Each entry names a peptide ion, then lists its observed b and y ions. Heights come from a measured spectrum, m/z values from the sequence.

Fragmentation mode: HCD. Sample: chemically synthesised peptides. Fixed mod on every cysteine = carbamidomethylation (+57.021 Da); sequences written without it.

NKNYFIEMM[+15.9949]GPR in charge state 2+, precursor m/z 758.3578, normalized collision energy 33
mz:175.119 ab:22.2 <y1>
mz:243.145 ab:92.0 <b2>
mz:272.172 ab:9.5 <y2>
mz:329.193 ab:22.2 <y3>
mz:357.188 ab:61.9 <b3>
mz:476.229 ab:14.3 <y4>
mz:520.251 ab:30.2 <b4>
mz:607.269 ab:34.9 <y5>
mz:667.320 ab:15.9 <b5>
mz:701.336 ab:22.2 <y11²⁺>
mz:736.312 ab:68.3 <y6>
mz:780.404 ab:6.3 <b6>
mz:849.396 ab:84.1 <y7>
mz:996.464 ab:96.8 <y8>
mz:1159.527 ab:85.7 <y9>
mz:1273.570 ab:100.0 <y10>

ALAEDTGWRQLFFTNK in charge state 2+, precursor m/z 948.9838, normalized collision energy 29
mz:147.113 ab:40.0 <y1>
mz:185.128 ab:70.0 <b2>
mz:256.166 ab:30.0 <b3>
mz:261.156 ab:90.0 <y2>
mz:362.203 ab:100.0 <y3>
mz:500.235 ab:10.0 <b5>
mz:509.272 ab:80.0 <y4>
mz:564.775 ab:10.0 <b10²⁺>
mz:621.317 ab:20.0 <b11²⁺>
mz:656.340 ab:40.0 <y5>
mz:699.370 ab:70.0 <y11²⁺>
mz:756.883 ab:20.0 <y12²⁺>
mz:769.424 ab:10.0 <y6>
mz:821.405 ab:10.0 <y13²⁺>
mz:856.923 ab:40.0 <y14²⁺>
mz:1000.485 ab:20.0 <b9>
mz:1053.584 ab:20.0 <y8>
mz:1128.543 ab:20.0 <b10>
mz:1241.627 ab:50.0 <b11>
mz:1296.685 ab:20.0 <y10>
mz:1388.696 ab:60.0 <b12>
mz:1397.732 ab:20.0 <y11>
mz:1512.759 ab:10.0 <y12>
mz:1535.764 ab:50.0 <b13>
mz:1636.812 ab:30.0 <b14>

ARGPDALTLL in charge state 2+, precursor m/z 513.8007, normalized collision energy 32
mz:132.102 ab:18.5 <y1>
mz:228.146 ab:3.7 <b2>
mz:245.186 ab:32.1 <y2>
mz:284.646 ab:3.7 <b6²⁺>
mz:341.188 ab:3.7 <b7²⁺>
mz:346.234 ab:2.5 <y3>
mz:391.711 ab:21.0 <b8²⁺>
mz:448.253 ab:2.5 <b9²⁺>
mz:497.247 ab:24.7 <b5>
mz:568.284 ab:43.2 <b6>
mz:681.368 ab:56.8 <b7>
mz:782.416 ab:100.0 <b8>
mz:895.500 ab:29.6 <b9>

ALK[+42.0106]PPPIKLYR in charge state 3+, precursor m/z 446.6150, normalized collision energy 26
mz:185.128 ab:7.0 <b2>
mz:290.184 ab:1.0 <y4²⁺>
mz:355.234 ab:12.0 <b3>
mz:395.253 ab:7.0 <y6²⁺>
mz:443.779 ab:38.0 <y7²⁺>
mz:444.289 ab:14.0 <b8²⁺>
mz:451.266 ab:3.0 <y3>
mz:452.287 ab:1.0 <b4>
mz:492.305 ab:100.0 <y8²⁺>
mz:549.340 ab:1.0 <b5>
mz:577.358 ab:35.0 <y9²⁺>
mz:579.361 ab:5.0 <y4>
mz:692.445 ab:1.0 <y5>
mz:789.498 ab:11.0 <y6>
mz:886.551 ab:12.0 <y7>
mz:983.604 ab:2.0 <y8>

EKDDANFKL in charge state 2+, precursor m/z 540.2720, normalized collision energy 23
mz:132.102 ab:13.0 <y1>
mz:258.145 ab:5.0 <b2>
mz:260.197 ab:24.0 <y2>
mz:373.172 ab:10.0 <b3>
mz:407.265 ab:9.0 <y3>
mz:474.725 ab:33.0 <b8²⁺>
mz:475.751 ab:30.0 <y8²⁺>
mz:488.199 ab:10.0 <b4>
mz:521.308 ab:11.0 <y4>
mz:559.236 ab:4.0 <b5>
mz:592.345 ab:20.0 <y5>
mz:673.279 ab:10.0 <b6>
mz:707.372 ab:19.0 <y6>
mz:820.347 ab:38.0 <b7>
mz:822.399 ab:100.0 <y7>
mz:948.442 ab:14.0 <b8>

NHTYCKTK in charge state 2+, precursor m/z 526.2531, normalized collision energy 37
mz:147.113 ab:64.0 <y1>
mz:248.160 ab:36.0 <y2>
mz:252.109 ab:100.0 <b2>
mz:353.157 ab:13.0 <b3>
mz:376.255 ab:13.0 <y3>
mz:469.232 ab:18.0 <y7²⁺>
mz:516.220 ab:9.0 <b4>
mz:536.286 ab:19.0 <y4>
mz:676.251 ab:3.0 <b5>
mz:699.349 ab:25.0 <y5>
mz:800.397 ab:52.0 <y6>

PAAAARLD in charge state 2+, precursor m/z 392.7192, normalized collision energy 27
mz:169.097 ab:38.0 <b2>
mz:240.134 ab:13.0 <b3>
mz:269.658 ab:3.0 <b6²⁺>
mz:311.171 ab:3.0 <b4>
mz:326.200 ab:3.0 <b7²⁺>
mz:403.230 ab:2.0 <y3>
mz:474.267 ab:11.0 <y4>
mz:545.304 ab:25.0 <y5>
mz:616.341 ab:100.0 <y6>
mz:687.378 ab:86.0 <y7>

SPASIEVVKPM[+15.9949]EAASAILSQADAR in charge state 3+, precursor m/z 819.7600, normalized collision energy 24
mz:175.119 ab:8.0 <y1>
mz:185.092 ab:13.8 <b2>
mz:246.156 ab:21.8 <y2>
mz:256.129 ab:24.1 <b3>
mz:343.161 ab:20.7 <b4>
mz:361.183 ab:10.3 <y3>
mz:432.220 ab:19.5 <y4>
mz:437.243 ab:4.6 <y8²⁺>
mz:456.245 ab:13.8 <b5>
mz:516.278 ab:2.3 <y10²⁺>
mz:560.279 ab:29.9 <y5>
mz:578.308 ab:9.2 <b11²⁺>
mz:585.288 ab:19.5 <b6>
mz:587.315 ab:2.3 <y12²⁺>
mz:642.829 ab:5.7 <b12²⁺>
mz:647.311 ab:100.0 <y6>
mz:678.347 ab:16.1 <b13²⁺>
mz:684.356 ab:23.0 <b7>
mz:713.866 ab:26.4 <b14²⁺>
mz:757.382 ab:19.5 <b15²⁺>
mz:760.395 ab:81.6 <y7>
mz:773.880 ab:21.8 <y15²⁺>
mz:783.425 ab:36.8 <b8>
mz:792.901 ab:31.0 <b16²⁺>
mz:837.928 ab:28.7 <y16²⁺>
mz:849.443 ab:46.0 <b17²⁺>
mz:873.479 ab:49.4 <y8>
mz:887.462 ab:27.6 <y17²⁺>
mz:905.985 ab:28.7 <b18²⁺>
mz:911.520 ab:5.7 <b9>
mz:936.996 ab:26.4 <y18²⁺>
mz:944.516 ab:16.1 <y9>
mz:949.501 ab:11.5 <b19²⁺>
mz:1001.517 ab:83.9 <y19²⁺>
mz:1013.530 ab:5.7 <b20²⁺>
mz:1031.548 ab:27.6 <y10>
mz:1049.048 ab:8.0 <b21²⁺>
mz:1058.059 ab:24.1 <y20²⁺>
mz:1101.575 ab:31.0 <y21²⁺>
mz:1102.585 ab:28.7 <y11>
mz:1106.562 ab:4.6 <b22²⁺>
mz:1137.094 ab:18.4 <y22²⁺>
mz:1142.080 ab:3.4 <b23²⁺>
mz:1173.622 ab:2.3 <y12>
mz:1302.665 ab:2.3 <y13>
mz:1355.688 ab:3.4 <b13>
mz:1426.725 ab:3.4 <b14>
mz:1546.753 ab:4.6 <y15>
mz:1584.794 ab:3.4 <b16>